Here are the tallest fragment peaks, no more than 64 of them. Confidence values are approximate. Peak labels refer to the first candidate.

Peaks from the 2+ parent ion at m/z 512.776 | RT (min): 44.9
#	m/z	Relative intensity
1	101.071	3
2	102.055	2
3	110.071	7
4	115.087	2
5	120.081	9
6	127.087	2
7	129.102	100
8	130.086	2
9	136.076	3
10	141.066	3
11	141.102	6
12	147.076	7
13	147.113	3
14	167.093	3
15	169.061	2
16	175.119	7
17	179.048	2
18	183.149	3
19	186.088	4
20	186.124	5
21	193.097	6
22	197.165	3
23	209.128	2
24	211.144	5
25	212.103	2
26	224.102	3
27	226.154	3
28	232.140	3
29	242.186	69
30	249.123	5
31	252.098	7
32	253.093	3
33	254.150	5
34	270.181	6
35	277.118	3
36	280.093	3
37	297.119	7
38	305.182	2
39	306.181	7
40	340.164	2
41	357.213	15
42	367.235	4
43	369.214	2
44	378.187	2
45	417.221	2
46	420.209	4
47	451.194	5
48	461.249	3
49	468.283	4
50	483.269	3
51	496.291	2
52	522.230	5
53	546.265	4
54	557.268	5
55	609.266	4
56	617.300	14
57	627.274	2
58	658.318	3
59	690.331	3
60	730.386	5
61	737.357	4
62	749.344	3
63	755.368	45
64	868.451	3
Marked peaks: 147.113 y1 +K; 305.182 y3 +AS; 420.209 y4 +D; 557.268 y5 +H; 658.318 y6 +T; 755.368 y7 +P; 378.187 y7++; 868.451 y8 +L; 270.181 b2 +(cam)-VL; 367.235 b3 +P; 468.283 b4 +T; 130.086 y1-NH3; 737.357 y7-H2O; 129.102 a1; 242.186 a2; 183.149 int. LP-CO; 211.144 int. LP; 253.093 int. HD; 451.194 int. PTHD; 522.230 int. PTHDA; 609.266 int. PTHDAS; 110.071 H immonium
ID: (cam)-VLPTHDASK, 85%
Modified residues: carbamidomethylation on the N-terminus; Monoisotopic mass: 1023.5349 Da; Bonds covered: 7 of 8; Protein's organism: Homo sapiens; Observed mass: 1023.537 Da; Order not fixed by the main ion series: A7-S8

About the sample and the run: Sample: Homo sapiens. Sample conditions: material: skin stratum corneum (tape strip); clinical group: actinic keratosis lesion. Proteolysis was carried out with trypsin. Which instrument and fragmentation? Q Exactive and HCD.